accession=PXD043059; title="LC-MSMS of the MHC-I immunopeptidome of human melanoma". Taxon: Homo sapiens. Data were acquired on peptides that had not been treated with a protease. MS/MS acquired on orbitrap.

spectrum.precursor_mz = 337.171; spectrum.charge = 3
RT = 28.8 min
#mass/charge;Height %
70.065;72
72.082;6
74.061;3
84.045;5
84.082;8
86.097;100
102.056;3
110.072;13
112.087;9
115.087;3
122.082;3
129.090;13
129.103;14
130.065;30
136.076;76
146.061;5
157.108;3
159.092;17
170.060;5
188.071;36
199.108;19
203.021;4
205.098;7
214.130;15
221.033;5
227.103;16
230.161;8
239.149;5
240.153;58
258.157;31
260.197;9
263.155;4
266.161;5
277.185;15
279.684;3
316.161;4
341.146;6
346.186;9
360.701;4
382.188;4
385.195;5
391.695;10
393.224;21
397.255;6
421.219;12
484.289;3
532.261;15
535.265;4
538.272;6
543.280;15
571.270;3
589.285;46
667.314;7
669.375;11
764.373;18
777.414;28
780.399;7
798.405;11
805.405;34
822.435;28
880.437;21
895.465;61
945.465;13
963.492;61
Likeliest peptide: RTYGGRGGW
Assignment confidence: firm, 99%
Chemical formula: C44H64N16O12; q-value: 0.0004; Neutral mass: 1008.491 Da
Marked peaks: 205.10 is y1 | 532.26 is y5 | 589.29 is y6 | 258.16 is b2 | 421.22 is b3 | 535.27 is b5 | 346.19 is b6^2+ | 805.41 is b8 | 230.16 is a2 | 393.22 is a3 | 777.41 is a8 | 74.06 is immonium T | 112.09 is immonium R-NH3 | 136.08 is immonium Y | 159.09 is immonium W